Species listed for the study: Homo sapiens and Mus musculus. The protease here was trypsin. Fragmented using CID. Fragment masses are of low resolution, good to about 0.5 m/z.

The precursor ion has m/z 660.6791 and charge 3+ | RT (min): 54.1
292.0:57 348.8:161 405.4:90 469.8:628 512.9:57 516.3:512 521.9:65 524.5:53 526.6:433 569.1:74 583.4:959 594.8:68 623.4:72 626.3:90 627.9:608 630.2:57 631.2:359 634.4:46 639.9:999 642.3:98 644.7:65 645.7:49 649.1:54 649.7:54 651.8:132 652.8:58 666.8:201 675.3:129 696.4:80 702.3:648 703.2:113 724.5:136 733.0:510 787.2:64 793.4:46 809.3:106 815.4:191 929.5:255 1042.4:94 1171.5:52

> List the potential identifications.
#1 (tmt)-ESHLIELNIADPEDR [0.99]

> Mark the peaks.
348.8 b4++; 405.4 b5++; 469.8 b6++; 512.9 y9-H2O++; 516.3 y4; 521.9 y9++; 526.6 b7++; 583.4 b8++ or b3; 631.2 y5; 639.9 b9++; 666.8 b10-H2O++ or b10-NH3++; 675.3 b10++; 696.4 b4; 702.3 y6; 703.2 y6 iso1; 733.0 b11++; 809.3 b5; 815.4 y7; 929.5 y8; 1042.4 y9; 1171.5 y10

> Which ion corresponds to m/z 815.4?
The peak at m/z 815.4 is assigned to y7, which represents the last 7 residues (IADPEDR), charge 1+.

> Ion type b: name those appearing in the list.
b4, b5, b6, b7, b9, b10 and b11.